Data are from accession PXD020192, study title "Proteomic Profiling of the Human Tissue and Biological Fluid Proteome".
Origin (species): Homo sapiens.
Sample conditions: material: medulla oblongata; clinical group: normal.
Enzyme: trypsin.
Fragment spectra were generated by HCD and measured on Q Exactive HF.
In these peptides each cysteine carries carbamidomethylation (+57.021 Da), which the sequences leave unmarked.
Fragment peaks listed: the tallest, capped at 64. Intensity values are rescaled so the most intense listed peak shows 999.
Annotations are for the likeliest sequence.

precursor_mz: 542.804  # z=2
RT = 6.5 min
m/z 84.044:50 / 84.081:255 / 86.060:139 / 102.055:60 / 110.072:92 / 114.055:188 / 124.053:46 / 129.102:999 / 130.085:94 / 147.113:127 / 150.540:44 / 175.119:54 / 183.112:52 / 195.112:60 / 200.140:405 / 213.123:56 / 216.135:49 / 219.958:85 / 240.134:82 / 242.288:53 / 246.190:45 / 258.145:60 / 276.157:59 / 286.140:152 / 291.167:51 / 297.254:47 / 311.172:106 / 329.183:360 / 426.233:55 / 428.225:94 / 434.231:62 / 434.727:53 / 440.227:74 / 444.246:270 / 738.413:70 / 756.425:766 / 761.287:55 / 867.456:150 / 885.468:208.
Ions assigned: 84.04 (Imm-E-H2O); 84.08 (Imm-K-NH3); 102.06 (Imm-E); 129.10 (y(1)-H2O); 130.09 (y(1)-NH3); 147.11 (y(1)); 183.11 (b(2)-NH3); 200.14 (b(2)); 216.14 (internal SK); 258.15 (y(2)-H2O); 276.16 (y(2)); 311.17 (b(3)-H2O); 329.18 (b(3)); 426.23 (b(4)); 434.23 (y(8)-H2O(2+)); 434.73 (y(8)-NH3(2+)); 444.25 (y(4)); 738.41 (b(7)); 756.43 (y(7)); 867.46 (y(8)-H2O); 885.47 (y(8))
Call: AKEPSKPAEK
P(correct): 99%
PTMs: none | Chemical formula: C47H81N13O16 | Calculated monoisotopic mass: 1083.5924 Da | Backbone bonds with an ion: 7 of 9 | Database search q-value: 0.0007 | From protein: Neurofilament heavy polypeptide (NEFH, P12036) | Protein positions: 938-947 | Organism: Homo sapiens | Observed mass: 1083.593 Da | Residues whose order the peaks leave open: A1-K2, S5-K6